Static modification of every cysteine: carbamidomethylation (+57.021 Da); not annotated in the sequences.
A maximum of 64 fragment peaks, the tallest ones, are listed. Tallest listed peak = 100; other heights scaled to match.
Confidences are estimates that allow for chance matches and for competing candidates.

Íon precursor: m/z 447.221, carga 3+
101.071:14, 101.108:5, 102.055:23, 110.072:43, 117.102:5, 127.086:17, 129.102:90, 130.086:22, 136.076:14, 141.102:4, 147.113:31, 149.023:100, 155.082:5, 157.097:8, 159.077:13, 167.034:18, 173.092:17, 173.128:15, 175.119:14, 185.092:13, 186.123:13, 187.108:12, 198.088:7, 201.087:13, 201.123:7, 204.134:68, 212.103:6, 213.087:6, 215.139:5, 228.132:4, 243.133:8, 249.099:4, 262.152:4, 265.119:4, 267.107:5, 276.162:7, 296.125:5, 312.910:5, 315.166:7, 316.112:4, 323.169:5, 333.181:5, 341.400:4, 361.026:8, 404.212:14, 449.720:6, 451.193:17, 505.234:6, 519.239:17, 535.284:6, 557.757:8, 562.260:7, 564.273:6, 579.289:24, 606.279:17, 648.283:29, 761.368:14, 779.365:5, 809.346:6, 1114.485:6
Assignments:
129.102  y1-H2O
204.134  y2
110.072  immonium H
147.113  y1
648.283  y6
579.289  b5
102.055  immonium E
130.086  y1-NH3
606.279  y11++
519.239  y5
451.193  PSEH internal
761.368  y7
404.212  y4
186.123  y2-H2O
187.108  y2-NH3
557.757  y10++
157.097  b3++
315.166  y3-H2O
562.260  b5-NH3
449.720  y8++
505.234  y9-H2O++
101.108  a1
333.181  y3
316.112  EDA internal
Peptide candidates:
* KPSEHIEDAEGK [0.99]
Molecular formula: C56H90N16O22
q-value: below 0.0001
Protein's organism: Danio rerio
Neutral mass: 1338.641 Da
Residues whose order the peaks leave open: none

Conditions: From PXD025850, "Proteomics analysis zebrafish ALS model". The sample originates from Danio rerio. Conditions of this sample: material: whole larvae; time: 6 days post fertilization. The digesting enzyme was trypsin. The data come from Q Exactive.